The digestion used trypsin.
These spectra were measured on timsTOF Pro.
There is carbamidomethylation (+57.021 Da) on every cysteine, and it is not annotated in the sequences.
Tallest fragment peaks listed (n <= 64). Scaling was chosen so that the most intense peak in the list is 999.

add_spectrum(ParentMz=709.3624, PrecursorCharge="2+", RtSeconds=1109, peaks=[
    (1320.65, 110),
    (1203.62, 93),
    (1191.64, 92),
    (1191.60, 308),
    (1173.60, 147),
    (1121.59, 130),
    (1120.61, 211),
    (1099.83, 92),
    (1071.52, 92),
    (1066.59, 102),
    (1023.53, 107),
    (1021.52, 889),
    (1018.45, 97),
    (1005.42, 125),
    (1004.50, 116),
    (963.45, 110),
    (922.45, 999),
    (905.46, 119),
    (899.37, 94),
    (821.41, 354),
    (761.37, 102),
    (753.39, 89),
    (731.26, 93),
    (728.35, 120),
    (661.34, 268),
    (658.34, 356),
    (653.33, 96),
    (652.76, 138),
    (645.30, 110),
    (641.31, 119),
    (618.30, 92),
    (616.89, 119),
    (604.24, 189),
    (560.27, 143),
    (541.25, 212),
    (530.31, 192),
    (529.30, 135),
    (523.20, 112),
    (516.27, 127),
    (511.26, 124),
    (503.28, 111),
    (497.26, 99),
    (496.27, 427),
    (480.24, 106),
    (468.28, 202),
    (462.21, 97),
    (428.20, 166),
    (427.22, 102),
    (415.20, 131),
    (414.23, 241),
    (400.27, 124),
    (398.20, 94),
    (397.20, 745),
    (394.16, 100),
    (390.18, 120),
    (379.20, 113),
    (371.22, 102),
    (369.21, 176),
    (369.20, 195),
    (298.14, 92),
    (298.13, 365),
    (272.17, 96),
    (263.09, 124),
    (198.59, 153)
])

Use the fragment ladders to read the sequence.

The neutral mass is 1416.710 Da for the 2+ precursor at m/z 709.3624.

y ladder (C-terminus first), start = water + proton (19.018):
y2 272.17: +253.15 = maybe P + R; order not shown
y3 400.27: +128.10 = K
y4 529.30: +129.03 = E
y5 658.34: +129.04 = E
y6 821.41: +163.07 = Y
y7 922.45: +101.04 = T
y8 1021.52: +99.07 = V
y9 1120.61: +99.09 = V
y10 1191.64: +71.03 = A
Interval from the last y ion to the full peptide (MH+): 226.08 = maybe E + P; order not shown

b-ion series, N-terminus onward, starting at 1.007 (a proton):
b? 298.14: +297.13 = residues left unassigned
b? 397.20: +99.06 = V
b? 496.27: +99.07 = V
b? 1018.45: +522.18 = residues left unassigned
Remainder from the last b ion to MH+ minus water: 381.26 = residues left unassigned

What the steps support is [gap 226.08]AVVTYEEK[gap 253.15]; they leave the rest open.

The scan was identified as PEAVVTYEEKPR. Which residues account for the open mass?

- PE: calculated 226.095, observed 226.08
- PR: calculated 253.154, observed 253.15
Its calculated mass is 1416.725 Da, and the precursor gives 1416.710.

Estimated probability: 99%
Peak labels:
m/z 272.17: y2+
m/z 400.27: y3+
m/z 529.30: y4+
m/z 658.34: y5+
m/z 821.41: y6+
m/z 922.45: y7+
m/z 1021.52: y8+
m/z 511.26: y8++
m/z 1120.61: y9+
m/z 1191.64: y10+
m/z 1320.65: y11+
m/z 298.14: b3+
m/z 397.20: b4+
m/z 496.27: b5+
m/z 1018.45: b9+
m/z 641.31: y5-NH3+
m/z 1004.50: y8-NH3+
m/z 1173.60: y10-H2O+
m/z 379.20: b4-H2O+
m/z 369.21: a4+
m/z 468.28: a5+
m/z 394.16: TYE internal
m/z 523.20: TYEE internal